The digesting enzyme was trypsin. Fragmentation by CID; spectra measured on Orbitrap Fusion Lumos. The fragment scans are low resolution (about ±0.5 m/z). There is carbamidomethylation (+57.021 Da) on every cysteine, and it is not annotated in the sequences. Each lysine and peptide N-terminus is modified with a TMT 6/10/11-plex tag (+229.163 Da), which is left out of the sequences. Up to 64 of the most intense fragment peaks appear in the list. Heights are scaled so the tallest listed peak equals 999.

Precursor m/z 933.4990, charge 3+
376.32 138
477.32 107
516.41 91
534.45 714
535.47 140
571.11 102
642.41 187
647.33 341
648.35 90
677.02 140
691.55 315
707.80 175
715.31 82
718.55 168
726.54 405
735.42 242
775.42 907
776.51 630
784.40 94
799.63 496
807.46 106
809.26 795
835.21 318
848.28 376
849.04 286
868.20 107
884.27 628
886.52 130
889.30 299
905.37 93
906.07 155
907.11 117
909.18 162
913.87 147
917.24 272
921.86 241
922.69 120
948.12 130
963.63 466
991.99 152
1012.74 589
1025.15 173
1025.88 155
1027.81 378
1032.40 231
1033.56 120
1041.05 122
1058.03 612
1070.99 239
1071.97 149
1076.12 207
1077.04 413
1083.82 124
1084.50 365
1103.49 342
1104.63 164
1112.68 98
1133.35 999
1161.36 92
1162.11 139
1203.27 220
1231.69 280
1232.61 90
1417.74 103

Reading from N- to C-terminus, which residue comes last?
Lysine, symbol K.

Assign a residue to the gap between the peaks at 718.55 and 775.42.
For a gap of 56.87, the match is glycine (G), with residue mass 57.02.

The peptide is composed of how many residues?
Residue count: 19.

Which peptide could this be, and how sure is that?
#1 KQS[Phospho]EELQSVQAQEGALGTK, 95%

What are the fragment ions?
* 376.32 = y(1)
* 477.32 = y(2)
* 534.45 = y(3)
* 535.47 = y(3) isotope
* 642.41 = b(7)-H3PO4++
* 647.33 = y(4)
* 648.35 = y(4) isotope
* 691.55 = b(7)++
* 715.31 = b(2)
* 718.55 = y(5)
* 775.42 = y(6)
* 784.40 = b(9)++ or b(3)-H3PO4
* 799.63 = b(10)-H3PO4++
* 835.21 = b(11)-H3PO4++
* 848.28 = b(10)++
* 884.27 = b(11)++
* 948.12 = b(12)++
* 963.63 = b(13)-H3PO4++
* 991.99 = b(14)-H3PO4++
* 1012.74 = b(13)++
* 1027.81 = b(15)-H3PO4++
* 1032.40 = y(8)
* 1033.56 = y(8) isotope
* 1041.05 = b(14)++
* 1077.04 = b(15)++
* 1084.50 = b(16)-H3PO4++
* 1103.49 = y(9)
* 1104.63 = y(9) isotope
* 1112.68 = b(17)-H3PO4++
* 1133.35 = b(16)++
* 1203.27 = b(18)-H2O++
* 1231.69 = y(10)
* 1232.61 = y(10) isotope
* 1417.74 = y(12)

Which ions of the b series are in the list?
b2, b7, b10, b11, b12, b13, b14, b15 and b16.